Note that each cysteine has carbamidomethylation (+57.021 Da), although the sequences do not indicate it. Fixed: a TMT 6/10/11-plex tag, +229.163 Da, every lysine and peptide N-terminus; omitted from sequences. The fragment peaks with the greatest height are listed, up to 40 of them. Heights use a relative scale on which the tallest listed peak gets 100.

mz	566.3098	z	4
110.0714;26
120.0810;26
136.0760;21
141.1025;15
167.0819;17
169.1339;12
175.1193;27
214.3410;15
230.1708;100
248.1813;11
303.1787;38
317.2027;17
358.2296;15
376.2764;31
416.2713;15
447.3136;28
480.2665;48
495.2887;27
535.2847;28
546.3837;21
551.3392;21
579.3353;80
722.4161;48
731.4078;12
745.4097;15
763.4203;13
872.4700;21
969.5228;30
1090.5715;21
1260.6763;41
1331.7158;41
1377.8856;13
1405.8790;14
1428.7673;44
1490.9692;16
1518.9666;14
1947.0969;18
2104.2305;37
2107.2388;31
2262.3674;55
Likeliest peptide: SYVPSAPAGLGKEEDAGR (almost certain)
Modifications: only the fixed ones
Chemical formula: C93[13C]8H162N24[15N]2O32
Theoretical neutral mass: 2261.2058 Da
Precursor mass error: +1.9 ppm
Explained intensity: 47%
Bonds covered: 10 of 17
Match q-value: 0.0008
Measured neutral mass: 2261.210 Da
Residues the ladder does not order: P4-S5, G9-L10, G11-D15, A16-G17
Fragment assignments: imm(Y) at 136.0760 | y1 at 175.1193 | tag ion at 230.1708 | y3 at 303.1787 | b1 at 317.2027 | b2 at 480.2665 | a3 at 551.3392 | b3 at 579.3353 | b5-H2O at 745.4097 | b5 at 763.4203 | y8 at 1090.5715 | y10 at 1260.6763 | y11 at 1331.7158 | y12 at 1428.7673

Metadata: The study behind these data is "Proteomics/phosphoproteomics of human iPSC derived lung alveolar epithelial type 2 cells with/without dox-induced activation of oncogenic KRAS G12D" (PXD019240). In terms of species, the sample is from Homo sapiens. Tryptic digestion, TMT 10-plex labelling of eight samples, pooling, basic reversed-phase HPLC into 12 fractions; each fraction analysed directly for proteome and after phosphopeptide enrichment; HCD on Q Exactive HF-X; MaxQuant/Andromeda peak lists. Sample details: strain: iPSC line with NKX2-1 GFP and SFTPC tdTomato reporters; material: iPSC-derived alveolar epithelial type 2 cells; genotype: doxycycline-inducible KRAS G12D in AAVS1; extract: whole proteome; tmt mix: doxycycline vs vehicle. The proteins underwent trypsin digestion. The spectra were recorded on Q Exactive HF-X. The peak lists were processed by MaxQuant, which moves fragments of known charge to their 1+ m/z.